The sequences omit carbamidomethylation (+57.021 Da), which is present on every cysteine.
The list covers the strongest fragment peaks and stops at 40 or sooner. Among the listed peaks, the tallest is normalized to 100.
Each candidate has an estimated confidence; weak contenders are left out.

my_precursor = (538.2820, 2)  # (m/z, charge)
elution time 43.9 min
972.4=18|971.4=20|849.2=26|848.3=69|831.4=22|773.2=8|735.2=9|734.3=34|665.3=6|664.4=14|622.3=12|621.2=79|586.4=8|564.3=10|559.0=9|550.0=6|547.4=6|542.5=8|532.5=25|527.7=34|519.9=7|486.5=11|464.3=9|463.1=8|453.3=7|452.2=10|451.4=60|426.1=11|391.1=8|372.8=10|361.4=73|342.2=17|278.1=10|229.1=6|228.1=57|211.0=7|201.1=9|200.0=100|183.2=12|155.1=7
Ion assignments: 278.1 [y2 +MK] | 463.1 [y4 +GQ] | 564.3 [y5 +T] | 621.2 [y6 +G] | 734.3 [y7 +L] | 848.3 [y8 +N] | 228.1 [b2 +NL] | 342.2 [b3 +N] | 831.4 [y8-NH3] | 211.0 [b2-NH3] | 200.0 [a2] | 622.3 [y6 iso1] | 735.2 [y7 iso1] | 849.2 [y8 iso1]
Matches:
* NLNLGTGQMK, 99%
Modifications: none
Matched intensity: 53%
Cleavages seen: 6 of 9
Source protein: Pyridoxal phosphate homeostasis protein (HMPREF0389_01068, D6GQU3)
Order not shown by the fragments: N1-L2, G7-Q8, M9-K10

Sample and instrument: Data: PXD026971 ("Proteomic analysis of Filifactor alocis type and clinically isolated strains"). organism=Filifactor alocis. The study compares the whole proteomes of a Filifactor alocis reference strain and nine clinical oral isolates by label-free quantification, in triplicate cultures per strain. Strains carrying the RTX toxin gene ftxA are compared with strains lacking it. The sample: material: cells; medium: fastidious anaerobe agar; time: 3 days; extract: tryptic digest (PreOmics iST). The proteins had been digested by trypsin. Acquired on Orbitrap Fusion with HCD. Fragment m/z values are accurate only to about 0.5.